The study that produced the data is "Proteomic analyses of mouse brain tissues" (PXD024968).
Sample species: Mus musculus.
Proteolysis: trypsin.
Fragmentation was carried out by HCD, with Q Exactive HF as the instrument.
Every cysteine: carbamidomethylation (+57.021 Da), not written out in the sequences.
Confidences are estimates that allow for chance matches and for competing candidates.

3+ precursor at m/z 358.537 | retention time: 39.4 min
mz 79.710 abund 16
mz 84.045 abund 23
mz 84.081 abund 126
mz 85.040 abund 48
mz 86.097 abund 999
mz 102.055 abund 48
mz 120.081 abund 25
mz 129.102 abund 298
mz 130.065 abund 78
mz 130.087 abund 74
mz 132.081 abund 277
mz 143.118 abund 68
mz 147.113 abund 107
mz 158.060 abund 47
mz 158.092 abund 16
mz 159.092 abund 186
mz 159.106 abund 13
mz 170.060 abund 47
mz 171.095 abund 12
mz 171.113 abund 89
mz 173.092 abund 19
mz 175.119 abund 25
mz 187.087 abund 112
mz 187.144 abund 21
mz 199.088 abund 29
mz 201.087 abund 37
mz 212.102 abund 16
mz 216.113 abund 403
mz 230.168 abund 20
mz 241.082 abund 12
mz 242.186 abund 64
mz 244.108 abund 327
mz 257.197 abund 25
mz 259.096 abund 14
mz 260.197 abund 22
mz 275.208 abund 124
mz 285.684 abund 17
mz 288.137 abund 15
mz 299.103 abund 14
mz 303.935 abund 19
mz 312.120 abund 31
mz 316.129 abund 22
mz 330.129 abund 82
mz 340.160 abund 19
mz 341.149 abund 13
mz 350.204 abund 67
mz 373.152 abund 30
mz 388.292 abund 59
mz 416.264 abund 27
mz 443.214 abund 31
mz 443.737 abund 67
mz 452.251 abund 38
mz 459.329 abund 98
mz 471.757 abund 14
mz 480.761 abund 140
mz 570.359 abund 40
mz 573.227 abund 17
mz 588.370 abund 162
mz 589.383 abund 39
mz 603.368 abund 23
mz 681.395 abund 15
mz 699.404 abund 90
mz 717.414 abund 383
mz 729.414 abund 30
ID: LGWEEALKK 99%
Modified residues: none | Chemical formula: C50H80N12O14 | Calculated mass: 1072.5917 Da | Intensity explained: 81% | Protein match: Nebulin (Neb, A0A571BF58) | Position in protein: 2269-2277 | Organism: Mus musculus | Measured neutral mass: 1072.589 Da | Order not fixed by the main ion series: none
Peak assignments: 86.10: imm L/I, 216.11: internal GW-CO, 717.41: y6, 244.11: internal GW, 129.10: y1-H2O, 159.09: imm W, 588.37: y5, 480.76: y8++, 84.08: imm K-NH3, 275.21: y2, 147.11: y1, 459.33: y4, 699.40: y6-H2O, 171.11: b2, 330.13: internal EEA, 130.09: y1-NH3, 143.12: a2, 350.20: y6-H2O++, 443.74: y7-NH3++, 242.19: internal LK, 388.29: y3, 102.06: imm E, 570.36: y5-H2O, 452.25: y7++, 201.09: internal EA, 312.12: internal EEA-H2O, 443.21: internal EEAL, 373.15: internal GWE, 257.20: y2-H2O, 84.05: imm E-H2O, 316.13: internal WE, 230.17: y4++, 173.09: internal EA-CO, 285.68: y5-H2O++, 288.14: internal WE-CO, 471.76: y8-H2O++